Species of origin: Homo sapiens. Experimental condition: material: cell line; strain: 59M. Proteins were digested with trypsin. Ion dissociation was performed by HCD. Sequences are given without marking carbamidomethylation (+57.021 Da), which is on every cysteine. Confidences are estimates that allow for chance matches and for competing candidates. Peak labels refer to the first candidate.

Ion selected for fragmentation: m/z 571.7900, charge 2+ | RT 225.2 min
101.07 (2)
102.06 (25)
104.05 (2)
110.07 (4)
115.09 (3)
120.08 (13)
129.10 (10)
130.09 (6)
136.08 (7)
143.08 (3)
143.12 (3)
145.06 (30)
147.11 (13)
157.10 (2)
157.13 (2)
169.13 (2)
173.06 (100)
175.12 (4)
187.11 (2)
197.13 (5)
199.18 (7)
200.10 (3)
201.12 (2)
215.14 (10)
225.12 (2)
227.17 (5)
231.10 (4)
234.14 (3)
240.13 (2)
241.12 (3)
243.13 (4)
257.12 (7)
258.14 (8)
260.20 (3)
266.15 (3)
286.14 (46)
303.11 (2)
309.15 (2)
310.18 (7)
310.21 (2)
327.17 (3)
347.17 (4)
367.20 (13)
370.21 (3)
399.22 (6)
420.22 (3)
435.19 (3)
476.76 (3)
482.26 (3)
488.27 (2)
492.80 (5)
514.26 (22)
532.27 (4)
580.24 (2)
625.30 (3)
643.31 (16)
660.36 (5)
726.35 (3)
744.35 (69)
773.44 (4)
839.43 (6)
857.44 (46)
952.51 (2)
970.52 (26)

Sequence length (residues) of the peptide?
9 residues long.

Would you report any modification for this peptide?
Yes, modified as follows: carbamylation on the N-terminus.

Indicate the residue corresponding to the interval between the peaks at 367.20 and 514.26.
A gap of 147.06 fits phenylalanine (F), residue mass 147.07.

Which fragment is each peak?
y1 147.11, y2 310.18, y3 367.20, y4 514.26, y5 643.31, y6 744.35, y7 857.44, y8 970.52, b1 173.06, b2 286.14, b3 399.22, y1-18 129.10, y1-17 130.09, y5-18 625.30, y6-18 726.35, y7-18 839.43, y7-18(2+) 420.22, y8-18 952.51, y8-18(2+) 476.76, b4-18 482.26, a1 145.06, a2 258.14, internal LT-18 197.13, internal LL-28 199.18, internal LT 215.14, internal LL 227.17, internal TE 231.10, internal TEFG 435.19, Imm-E 102.06, Imm-F 120.08, Imm-Y 136.08

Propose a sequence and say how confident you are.
[Carbamyl]-ELLTEFGYK (prob. 0.99)

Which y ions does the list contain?
y1, y2, y3, y4, y5, y6, y7 and y8.

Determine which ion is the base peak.
The peak at m/z 173.06 is the ion b1, which here means the first residue (E), charge 1+.

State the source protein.
Elongation factor Tu, mitochondrial (TUFM, P49411), residues 204 to 212.